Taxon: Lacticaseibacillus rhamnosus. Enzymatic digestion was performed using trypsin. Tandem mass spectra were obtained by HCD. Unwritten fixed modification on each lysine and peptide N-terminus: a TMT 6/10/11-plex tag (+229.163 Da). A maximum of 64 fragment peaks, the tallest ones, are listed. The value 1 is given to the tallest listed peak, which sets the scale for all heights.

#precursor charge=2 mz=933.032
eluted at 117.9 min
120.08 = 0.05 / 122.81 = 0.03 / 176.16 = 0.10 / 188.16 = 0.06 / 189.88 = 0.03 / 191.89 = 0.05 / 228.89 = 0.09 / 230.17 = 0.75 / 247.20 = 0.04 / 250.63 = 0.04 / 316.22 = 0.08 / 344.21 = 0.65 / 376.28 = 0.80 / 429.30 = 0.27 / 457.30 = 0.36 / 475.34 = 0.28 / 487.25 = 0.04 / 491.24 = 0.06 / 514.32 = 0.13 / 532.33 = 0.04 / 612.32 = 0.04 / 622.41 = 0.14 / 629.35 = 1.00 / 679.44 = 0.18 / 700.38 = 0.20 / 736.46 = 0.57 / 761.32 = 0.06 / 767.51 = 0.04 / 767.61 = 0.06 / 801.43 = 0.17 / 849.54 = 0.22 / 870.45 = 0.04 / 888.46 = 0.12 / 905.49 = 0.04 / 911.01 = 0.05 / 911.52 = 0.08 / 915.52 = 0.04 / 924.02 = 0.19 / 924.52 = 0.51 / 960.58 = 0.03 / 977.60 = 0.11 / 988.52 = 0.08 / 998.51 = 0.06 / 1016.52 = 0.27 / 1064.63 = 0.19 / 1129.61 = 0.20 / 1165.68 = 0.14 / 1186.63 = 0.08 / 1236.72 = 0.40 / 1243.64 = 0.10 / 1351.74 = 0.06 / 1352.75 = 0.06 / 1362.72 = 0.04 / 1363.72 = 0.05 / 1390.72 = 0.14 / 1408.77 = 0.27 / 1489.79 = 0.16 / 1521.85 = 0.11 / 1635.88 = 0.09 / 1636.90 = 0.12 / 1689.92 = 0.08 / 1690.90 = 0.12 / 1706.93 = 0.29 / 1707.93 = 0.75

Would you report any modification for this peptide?
No, nothing to report.

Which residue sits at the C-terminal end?
K (lysine).

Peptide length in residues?
14 residues long.

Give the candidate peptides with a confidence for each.
- NIGDATSQLGGFVK (0.99)

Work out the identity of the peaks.
imm F 120.08
cleaved tag 230.17
a1 316.22
b1 344.21
y1 376.28
a2 429.30
b2 457.30
y2 475.34
b3 514.32
b4-NH3 612.32
y3 622.41
b4 629.35
y4 679.44
b5 700.38
y5 736.46
b6 801.43
y6 849.54
b7-H2O 870.45
b7 888.46
precursor-H2O 2+ 924.02
precursor-NH3 2+ 924.52
y7-NH3 960.58
y7 977.60
a8 988.52
b8-H2O 998.51
b8 1016.52
y8 1064.63
b9 1129.61
y9 1165.68
b10 1186.63
y10 1236.72
b11 1243.64
y11 1351.74
y11 isotope 1352.75
a12 1362.72
a12 isotope 1363.72
b12 1390.72
y12 1408.77
b13 1489.79
y13 1521.85

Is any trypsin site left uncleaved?
None were missed.